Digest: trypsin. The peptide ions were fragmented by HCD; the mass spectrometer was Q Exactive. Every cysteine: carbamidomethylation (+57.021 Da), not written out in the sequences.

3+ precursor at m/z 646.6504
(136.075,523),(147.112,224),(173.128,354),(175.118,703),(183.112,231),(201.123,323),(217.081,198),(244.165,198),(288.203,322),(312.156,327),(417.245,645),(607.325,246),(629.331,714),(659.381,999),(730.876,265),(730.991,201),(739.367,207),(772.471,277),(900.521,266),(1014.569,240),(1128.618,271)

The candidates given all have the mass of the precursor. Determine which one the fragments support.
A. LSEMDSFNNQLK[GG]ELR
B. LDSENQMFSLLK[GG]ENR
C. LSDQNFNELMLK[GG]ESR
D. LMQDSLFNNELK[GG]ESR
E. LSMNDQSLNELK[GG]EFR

A
Tally of matched b and y ions: 10 for A, 1 for B, 2 for C, 1 for D and 2 for E.

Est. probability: 99%
What each peak is: 659.38 (y4) | 629.33 (y9-H2O(2+)) | 175.12 (y1) | 417.25 (y3) | 173.13 (a2) | 312.16 (b3-H2O) | 201.12 (b2) | 288.20 (y2) | 772.47 (y5) | 1128.62 (y8) | 900.52 (y6) | 1014.57 (y7) | 183.11 (b2-H2O) | 739.37 (y11(2+)) | 217.08 (int(SE))